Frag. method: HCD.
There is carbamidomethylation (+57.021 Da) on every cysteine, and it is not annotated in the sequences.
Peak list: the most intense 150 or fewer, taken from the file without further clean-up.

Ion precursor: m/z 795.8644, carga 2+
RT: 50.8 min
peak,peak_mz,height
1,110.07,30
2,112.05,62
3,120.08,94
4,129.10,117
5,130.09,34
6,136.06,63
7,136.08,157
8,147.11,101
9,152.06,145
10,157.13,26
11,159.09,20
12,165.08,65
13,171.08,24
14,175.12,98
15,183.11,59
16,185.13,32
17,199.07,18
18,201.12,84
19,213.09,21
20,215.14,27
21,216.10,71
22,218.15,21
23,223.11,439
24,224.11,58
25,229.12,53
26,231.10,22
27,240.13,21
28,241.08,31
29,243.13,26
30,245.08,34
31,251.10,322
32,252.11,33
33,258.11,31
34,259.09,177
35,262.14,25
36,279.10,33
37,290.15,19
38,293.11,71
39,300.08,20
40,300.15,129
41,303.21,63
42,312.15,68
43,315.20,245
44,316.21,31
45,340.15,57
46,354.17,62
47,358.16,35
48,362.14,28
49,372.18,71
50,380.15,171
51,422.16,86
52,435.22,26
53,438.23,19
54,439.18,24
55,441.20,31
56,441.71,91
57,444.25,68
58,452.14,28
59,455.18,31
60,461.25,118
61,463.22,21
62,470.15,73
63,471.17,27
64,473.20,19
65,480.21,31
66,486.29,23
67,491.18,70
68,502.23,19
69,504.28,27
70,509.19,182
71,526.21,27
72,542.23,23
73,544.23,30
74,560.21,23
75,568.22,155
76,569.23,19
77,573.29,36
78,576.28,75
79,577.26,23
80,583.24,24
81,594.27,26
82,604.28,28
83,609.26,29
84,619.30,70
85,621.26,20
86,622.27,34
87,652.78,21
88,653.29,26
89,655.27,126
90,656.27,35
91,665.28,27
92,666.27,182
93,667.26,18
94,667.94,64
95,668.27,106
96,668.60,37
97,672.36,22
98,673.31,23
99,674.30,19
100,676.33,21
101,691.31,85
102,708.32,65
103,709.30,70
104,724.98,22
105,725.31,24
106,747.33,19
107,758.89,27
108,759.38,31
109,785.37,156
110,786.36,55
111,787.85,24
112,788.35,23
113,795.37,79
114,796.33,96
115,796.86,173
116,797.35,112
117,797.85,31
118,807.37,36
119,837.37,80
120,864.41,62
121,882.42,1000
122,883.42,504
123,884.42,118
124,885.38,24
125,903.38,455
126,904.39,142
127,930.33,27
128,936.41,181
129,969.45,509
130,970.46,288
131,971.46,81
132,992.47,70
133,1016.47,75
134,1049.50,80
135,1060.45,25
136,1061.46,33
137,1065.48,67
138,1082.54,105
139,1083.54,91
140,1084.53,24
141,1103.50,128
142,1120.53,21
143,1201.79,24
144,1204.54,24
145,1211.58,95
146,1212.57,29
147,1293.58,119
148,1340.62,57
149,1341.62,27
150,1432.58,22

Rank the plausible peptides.
SYEELSPPDEEPAK (99%)

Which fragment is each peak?
129.10 is y1-H2O, 130.09 is y1-NH3, 136.08 is imm Y, 147.11 is y1, 201.12 is y2-NH3, 213.09 is PD internal, 215.14 is EL-CO internal, 218.15 is y2, 223.11 is a2, 224.11 is a2 13C, 231.10 is EE-CO internal, 241.08 is EE-H2O internal, 243.13 is EL internal, 245.08 is DE internal, 251.10 is b2, 252.11 is b2 13C, 259.09 is EE internal, 293.11 is YE internal, 315.20 is y3, 316.21 is y3 13C, 354.17 is EEL-H2O internal, 362.14 is b3-H2O, 372.18 is EEL internal, 380.15 is b3, 422.16 is YEE internal, 439.18 is PPDE internal, 441.71 is y8++, 444.25 is y4, 471.17 is PDEE internal, 491.18 is b4-H2O, 509.19 is b4, 573.29 is y5, 622.27 is b5, 665.28 is PPDEEP internal, 709.30 is b6, 785.37 is y7, 786.36 is y7 13C, 864.41 is y8-H2O, 882.42 is y8, 883.42 is y8 13C, 884.42 is y8 13C2, 969.45 is y9, 970.46 is y9 13C, 971.46 is y9 13C2, 1082.54 is y10, 1083.54 is y10 13C, 1211.58 is y11, 1340.62 is y12, 1341.62 is y12 13C

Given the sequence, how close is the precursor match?
The error is +2.9 ppm, given a calculated m/z of 795.8621.